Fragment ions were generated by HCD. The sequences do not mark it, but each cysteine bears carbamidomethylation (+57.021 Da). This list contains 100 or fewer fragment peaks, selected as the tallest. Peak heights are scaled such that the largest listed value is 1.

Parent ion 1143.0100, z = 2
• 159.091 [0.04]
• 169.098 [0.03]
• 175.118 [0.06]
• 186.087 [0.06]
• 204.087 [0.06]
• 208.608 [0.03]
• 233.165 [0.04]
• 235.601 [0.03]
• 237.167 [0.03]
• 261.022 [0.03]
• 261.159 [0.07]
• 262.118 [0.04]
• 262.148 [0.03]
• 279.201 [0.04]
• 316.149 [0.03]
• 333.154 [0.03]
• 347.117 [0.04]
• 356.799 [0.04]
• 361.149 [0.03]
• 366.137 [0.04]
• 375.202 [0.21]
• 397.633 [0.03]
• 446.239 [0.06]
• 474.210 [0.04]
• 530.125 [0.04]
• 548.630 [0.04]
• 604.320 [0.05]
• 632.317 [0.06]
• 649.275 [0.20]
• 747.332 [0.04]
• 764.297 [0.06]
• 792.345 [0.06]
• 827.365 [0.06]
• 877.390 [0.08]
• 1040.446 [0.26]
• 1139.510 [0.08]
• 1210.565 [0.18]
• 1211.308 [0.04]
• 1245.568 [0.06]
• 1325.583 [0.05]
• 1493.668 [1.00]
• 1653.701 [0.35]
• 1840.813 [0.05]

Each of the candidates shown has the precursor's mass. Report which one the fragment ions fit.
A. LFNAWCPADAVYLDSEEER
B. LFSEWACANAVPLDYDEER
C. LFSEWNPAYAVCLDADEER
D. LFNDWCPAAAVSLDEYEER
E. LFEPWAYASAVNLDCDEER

(A)

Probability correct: 99%
Interpreted peaks: imm. W (159.091) | internal PA (169.098) | y1 (175.118) | internal NA (186.087) | a2 (233.165) | b2 (261.159) | internal FN (262.118) | internal LDS (316.149) | internal FNA (333.154) | internal WC (347.117) | b3 (375.202) | b4 (446.239) | a5 (604.320) | b5 (632.317) | y5 (649.275) | y13(2+) (747.332) | y6 (764.297) | b6 (792.345) | y14(2+) (827.365) | y7 (877.390) | y8 (1040.446) | y9 (1139.510) | y10 (1210.565) | b11 (1245.568) | y11 (1325.583) | y13 (1493.668) | y14 (1653.701)